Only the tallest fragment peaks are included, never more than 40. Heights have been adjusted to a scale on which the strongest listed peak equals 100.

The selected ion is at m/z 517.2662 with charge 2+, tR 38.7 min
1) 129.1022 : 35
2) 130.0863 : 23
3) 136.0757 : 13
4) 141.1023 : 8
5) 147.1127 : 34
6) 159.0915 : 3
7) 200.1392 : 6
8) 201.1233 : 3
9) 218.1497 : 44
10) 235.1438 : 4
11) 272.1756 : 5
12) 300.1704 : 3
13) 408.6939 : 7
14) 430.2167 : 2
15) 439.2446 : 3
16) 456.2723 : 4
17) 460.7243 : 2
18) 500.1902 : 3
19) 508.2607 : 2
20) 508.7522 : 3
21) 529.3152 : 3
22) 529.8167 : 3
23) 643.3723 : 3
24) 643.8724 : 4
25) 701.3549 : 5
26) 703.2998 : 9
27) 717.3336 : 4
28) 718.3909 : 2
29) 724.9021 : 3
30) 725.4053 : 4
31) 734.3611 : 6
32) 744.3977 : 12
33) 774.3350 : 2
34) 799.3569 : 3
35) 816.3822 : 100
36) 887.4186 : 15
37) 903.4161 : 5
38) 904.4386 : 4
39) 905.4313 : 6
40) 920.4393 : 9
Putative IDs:
* LWRMNDAK, probability 99%
Chemical formula: C45H72N14O12S | Error: +0.4 ppm | Bonds covered: 6 of 7 | Source protein: Coatomer subunit alpha (LOC113495443, A0A7E5VNQ1) | Measured neutral mass: 1032.518 Da
What each peak is: 816.38 (b6), 218.15 (y2), 129.10 (y1-H2O), 147.11 (y1), 130.09 (y1-NH3), 887.42 (b7), 920.44 (y7), 408.69 (b6++), 734.36 (y6), 200.14 (y2-H2O), 272.18 (a2), 701.35 (b5), 903.42 (y7-NH3), 456.27 (b3), 717.33 (y6-NH3), 300.17 (b2), 159.09 (Imm-W), 799.36 (b6-NH3), 201.12 (y2-NH3), 508.75 (precursor-NH3++), 439.24 (b3-NH3), 460.72 (y7++), 508.26 (precursor-H2O++)

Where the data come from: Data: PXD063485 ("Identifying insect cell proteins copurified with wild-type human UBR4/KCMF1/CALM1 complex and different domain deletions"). This one is from Trichoplusia ni. The digesting enzyme was trypsin. Instrument = Orbitrap Exploris 480; fragmentation = HCD.